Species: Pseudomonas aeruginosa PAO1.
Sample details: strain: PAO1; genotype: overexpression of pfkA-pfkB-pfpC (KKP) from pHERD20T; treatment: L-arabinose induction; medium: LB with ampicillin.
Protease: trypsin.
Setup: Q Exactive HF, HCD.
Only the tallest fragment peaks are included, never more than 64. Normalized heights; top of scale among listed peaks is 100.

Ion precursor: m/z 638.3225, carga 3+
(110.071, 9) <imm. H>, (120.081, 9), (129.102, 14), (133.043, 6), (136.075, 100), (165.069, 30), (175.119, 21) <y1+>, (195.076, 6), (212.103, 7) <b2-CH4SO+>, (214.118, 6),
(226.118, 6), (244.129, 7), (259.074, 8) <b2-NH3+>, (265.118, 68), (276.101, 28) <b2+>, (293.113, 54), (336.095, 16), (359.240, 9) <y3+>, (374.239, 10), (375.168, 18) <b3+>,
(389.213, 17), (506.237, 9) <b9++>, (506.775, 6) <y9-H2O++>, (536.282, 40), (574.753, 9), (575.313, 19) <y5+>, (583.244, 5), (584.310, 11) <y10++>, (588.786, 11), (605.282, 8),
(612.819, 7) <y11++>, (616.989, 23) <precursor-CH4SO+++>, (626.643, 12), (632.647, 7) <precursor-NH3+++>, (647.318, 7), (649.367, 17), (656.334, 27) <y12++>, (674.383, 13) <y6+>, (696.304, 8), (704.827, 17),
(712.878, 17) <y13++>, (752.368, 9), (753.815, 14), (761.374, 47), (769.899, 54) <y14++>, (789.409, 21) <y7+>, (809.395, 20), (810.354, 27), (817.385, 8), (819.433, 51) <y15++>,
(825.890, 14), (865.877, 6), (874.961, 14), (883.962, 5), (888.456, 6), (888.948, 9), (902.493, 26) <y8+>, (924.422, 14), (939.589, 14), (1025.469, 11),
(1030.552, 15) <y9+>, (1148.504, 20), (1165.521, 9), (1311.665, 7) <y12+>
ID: M[Oxidation]QVNISGHQLDVTDALR
Est. probability: 99%
Modifications: oxidation on M1; Elemental formula: C79H133N25O28S; Calculated monoisotopic mass: 1911.9473 Da; Precursor mass error: -0.8 ppm; Cleavages seen: 13 of 16; Order not shown by the fragments: M1-Q2, T13-D14, A15-L16